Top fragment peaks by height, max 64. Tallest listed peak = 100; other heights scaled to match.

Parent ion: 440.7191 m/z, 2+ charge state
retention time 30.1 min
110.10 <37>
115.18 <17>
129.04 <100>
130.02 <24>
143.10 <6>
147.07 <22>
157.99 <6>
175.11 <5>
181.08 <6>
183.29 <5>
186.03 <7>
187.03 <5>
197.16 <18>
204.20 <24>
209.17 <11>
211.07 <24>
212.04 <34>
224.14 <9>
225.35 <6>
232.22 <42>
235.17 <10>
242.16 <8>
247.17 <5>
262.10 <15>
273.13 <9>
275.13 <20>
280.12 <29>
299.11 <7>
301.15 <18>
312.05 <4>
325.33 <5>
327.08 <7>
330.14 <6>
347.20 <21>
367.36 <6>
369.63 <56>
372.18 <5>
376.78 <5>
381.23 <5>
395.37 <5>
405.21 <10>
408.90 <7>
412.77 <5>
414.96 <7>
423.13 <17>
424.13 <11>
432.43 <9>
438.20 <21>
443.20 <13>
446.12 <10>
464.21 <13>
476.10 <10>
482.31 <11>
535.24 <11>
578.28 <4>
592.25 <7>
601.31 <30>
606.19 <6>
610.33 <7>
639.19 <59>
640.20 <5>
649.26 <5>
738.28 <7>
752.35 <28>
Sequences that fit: {"AAHYYAGK": "99%"}
Modified residues: none | Theoretical neutral mass: 879.4239 Da | Precursor mass error: -0.3 ppm | Intensity explained: 46% | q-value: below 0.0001 | Organism: Salmonella phage | Precursor neutral mass: 879.424 Da | Residues the ladder does not order: none
Interpreted peaks:
mz,ion
110.10,H immonium
115.18,a2
129.04,y1-H2O
143.10,b2
147.07,y1
186.03,y2-H2O
204.20,y2
262.10,b3-H2O
275.13,y3
280.12,b3
301.15,y5++
369.63,y6++
405.21,y7++
438.20,y4
443.20,b4
578.28,a5
601.31,y5
606.19,b5
649.26,a6
738.28,y6

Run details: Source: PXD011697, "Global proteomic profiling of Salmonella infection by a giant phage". The analysed material came from Salmonella phage SPN3US. Sample conditions: material: cells; medium: M9CA medium with glucose. Cleavage enzyme: trypsin. Acquired on Orbitrap Fusion Lumos. Fragment masses are of low resolution, good to about 0.5 m/z.